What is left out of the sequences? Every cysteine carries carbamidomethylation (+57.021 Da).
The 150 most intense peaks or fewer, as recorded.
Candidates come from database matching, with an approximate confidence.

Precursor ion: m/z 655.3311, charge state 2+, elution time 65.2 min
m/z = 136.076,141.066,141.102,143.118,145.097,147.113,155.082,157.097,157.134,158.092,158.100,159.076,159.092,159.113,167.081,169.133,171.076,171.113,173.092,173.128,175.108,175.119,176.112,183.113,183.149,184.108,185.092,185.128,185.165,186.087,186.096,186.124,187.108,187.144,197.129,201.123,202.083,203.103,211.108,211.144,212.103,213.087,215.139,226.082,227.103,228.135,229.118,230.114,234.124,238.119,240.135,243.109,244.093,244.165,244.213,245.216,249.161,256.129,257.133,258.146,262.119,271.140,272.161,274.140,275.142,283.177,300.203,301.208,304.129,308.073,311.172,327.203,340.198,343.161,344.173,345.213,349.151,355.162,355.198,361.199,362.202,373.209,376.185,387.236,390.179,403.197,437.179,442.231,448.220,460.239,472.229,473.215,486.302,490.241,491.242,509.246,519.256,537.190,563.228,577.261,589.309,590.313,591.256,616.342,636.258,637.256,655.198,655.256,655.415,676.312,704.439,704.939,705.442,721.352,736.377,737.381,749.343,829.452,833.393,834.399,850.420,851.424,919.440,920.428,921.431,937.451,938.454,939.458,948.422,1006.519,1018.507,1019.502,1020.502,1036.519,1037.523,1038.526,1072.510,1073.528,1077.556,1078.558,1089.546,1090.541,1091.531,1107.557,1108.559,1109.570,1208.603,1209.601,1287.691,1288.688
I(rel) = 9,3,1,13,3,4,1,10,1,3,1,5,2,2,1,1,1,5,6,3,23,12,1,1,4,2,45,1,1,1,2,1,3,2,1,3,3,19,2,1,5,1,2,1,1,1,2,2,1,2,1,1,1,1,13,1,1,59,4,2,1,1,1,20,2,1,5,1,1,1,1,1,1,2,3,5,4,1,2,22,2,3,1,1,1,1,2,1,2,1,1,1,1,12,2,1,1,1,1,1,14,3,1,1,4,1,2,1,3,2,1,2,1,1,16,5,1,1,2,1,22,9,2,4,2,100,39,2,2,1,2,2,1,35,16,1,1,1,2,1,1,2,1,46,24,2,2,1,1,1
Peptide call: TTAVSNFVEWR, 99%
Modified residues: none
Chemical formula: C59H88N16O18
Precursor error: +1.1 ppm
Cleavages seen: 10 of 10
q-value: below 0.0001
Source protein: AP complex subunit sigma (EHI_178740, A0A8U0WPL9)
Position in protein: 43-53
Protein's organism: Entamoeba histolytica
Neutral mass: 1308.648 Da
Order not shown by the fragments: none
Annotated peaks:
  143.12 int(AV-28)
  145.10 int(TA-28)
  155.08 int(TA-18)
  158.09 y1-17
  159.09 Imm-W
  159.11 int(VS-28)
  171.11 int(AV)
  173.09 int(TA)
  175.11 a2
  175.12 y1
  176.11 a2+i
  185.09 b2-18
  187.11 int(VS)
  201.12 int(VE-28)
  202.08 int(SN)
  203.10 b2
  211.11 int(VE-18)
  229.12 int(VE)
  234.12 int(NF-28)
  240.14 int(AVS-18)
  256.13 b3-18
  257.13 b3-18+i
  258.15 int(AVS)
  262.12 int(NF)
  272.16 int(TAV)
  274.14 b3
  275.14 b3+i
  344.17 y2-17
  345.21 a4
  349.15 int(SNF)
  355.20 b4-18
  361.20 y2
  362.20 y2+i
  373.21 b4
  376.19 int(FVE)
  442.23 b5-18
  448.22 int(VSNF)
  460.24 b5
  472.23 y3-18
  473.22 y3-17
  490.24 y3
  491.24 y3+i
  589.31 y4
  590.31 y4+i
  721.35 b7
  736.38 y5
  737.38 y5+i
  833.39 y6-17
  834.40 y6-17+i
  850.42 y6
  851.42 y6+i
  919.44 y7-18
  920.43 y7-17
  921.43 y7-17+i
  937.45 y7
  938.45 y7+i
  939.46 y7+2i
  1018.51 y8-18
  1019.50 y8-17
  1020.50 y8-17+i
  1036.52 y8
  1037.52 y8+i
  1038.53 y8+2i
  1089.55 y9-18
  1107.56 y9
  1108.56 y9+i
  1109.57 y9+2i
  1208.60 y10
  1209.60 y10+i

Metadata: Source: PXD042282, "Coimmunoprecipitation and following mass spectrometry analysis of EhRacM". This one is from Entamoeba histolytica HM-1:IMSS. The sample was digested using trypsin. Acquired on Orbitrap Fusion Lumos.